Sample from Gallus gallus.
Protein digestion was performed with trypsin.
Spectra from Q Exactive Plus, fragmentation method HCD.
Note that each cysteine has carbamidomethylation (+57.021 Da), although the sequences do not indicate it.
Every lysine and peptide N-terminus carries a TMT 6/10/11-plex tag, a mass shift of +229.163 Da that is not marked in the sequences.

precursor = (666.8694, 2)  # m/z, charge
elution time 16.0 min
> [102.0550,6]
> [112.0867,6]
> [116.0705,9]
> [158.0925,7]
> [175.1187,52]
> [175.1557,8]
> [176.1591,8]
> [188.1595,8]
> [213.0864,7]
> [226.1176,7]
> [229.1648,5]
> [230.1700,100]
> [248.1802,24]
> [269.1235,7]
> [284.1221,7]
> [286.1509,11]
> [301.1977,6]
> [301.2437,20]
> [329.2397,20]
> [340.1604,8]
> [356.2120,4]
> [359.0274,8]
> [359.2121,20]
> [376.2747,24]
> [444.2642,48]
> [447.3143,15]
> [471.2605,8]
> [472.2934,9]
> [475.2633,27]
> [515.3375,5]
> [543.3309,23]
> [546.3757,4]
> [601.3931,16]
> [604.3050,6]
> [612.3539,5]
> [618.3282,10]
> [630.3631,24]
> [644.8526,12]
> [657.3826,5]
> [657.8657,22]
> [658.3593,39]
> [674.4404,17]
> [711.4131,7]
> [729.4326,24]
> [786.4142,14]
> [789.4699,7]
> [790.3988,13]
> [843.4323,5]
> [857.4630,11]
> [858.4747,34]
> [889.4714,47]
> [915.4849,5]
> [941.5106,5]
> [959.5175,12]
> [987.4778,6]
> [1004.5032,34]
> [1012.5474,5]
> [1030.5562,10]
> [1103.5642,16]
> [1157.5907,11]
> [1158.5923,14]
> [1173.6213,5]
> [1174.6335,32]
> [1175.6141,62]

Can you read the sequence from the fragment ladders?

Precursor: m/z 666.8694; charge: 2+; neutral mass: 1331.724 Da.

Starting from water plus a proton (19.018), the y series reads from the C-terminus:
y1 175.1187: +156.1009 = R
y(n) 475.2633: +300.1446 = a gap, not read here
y(n) 604.3050: +129.0417 = E
y(n) 790.3988: +186.0938 = possibly W, or S + V (order not shown)
y(n) 889.4714: +99.0726 = V
y(n) 1004.5032: +115.0318 = D
Gap from the last y ion to MH+: 328.23 = V with the terminal +229.16

b ladder, read from the N-terminal end, beginning with a proton (1.007):
b1 329.2397: +328.2324 = V with the terminal +229.16
b2 444.2642: +115.0245 = D
b3 543.3309: +99.0667 = V
b4 630.3631: +87.0322 = S
b5 729.4326: +99.0695 = V
b6 858.4747: +129.0421 = E
b7 959.5175: +101.0428 = T
b8 1030.5562: +71.0387 = A
Subtracting water and the last b ion from MH+: 284.16 = possibly Q + R (order not shown)

Given the precursor mass, the b ion at 1030.5562 and the y ion at 175.1187 break bonds that are 128.06 apart: Q

Record: peptide VDVSVETAQR, matched; mass 1331.725 Da, calculated.

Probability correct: 0.99
Assignments:
| m/z | ion |
|---|---|
| 175.1187 | y(1) |
| 475.2633 | y(4) |
| 604.3050 | y(5) |
| 790.3988 | y(7) |
| 889.4714 | y(8) |
| 1004.5032 | y(9) |
| 329.2397 | b(1) |
| 444.2642 | b(2) |
| 543.3309 | b(3) |
| 630.3631 | b(4) |
| 729.4326 | b(5) |
| 858.4747 | b(6) |
| 959.5175 | b(7) |
| 1030.5562 | b(8) |
| 158.0925 | y(1)-17 |
| 286.1509 | y(2)-17 |
| 987.4778 | y(9)-17 |
| 612.3539 | b(4)-18 |
| 711.4131 | b(5)-18 |
| 941.5106 | b(7)-18 |
| 1012.5474 | b(8)-18 |
| 301.2437 | a(1) |
| 515.3375 | a(3) |
| 657.8657 | precursor-18^2 |
| 658.3593 | precursor-17^2 |
| 102.0550 | imm E |
| 112.0867 | imm R-17 |
| 230.1700 | whole tag |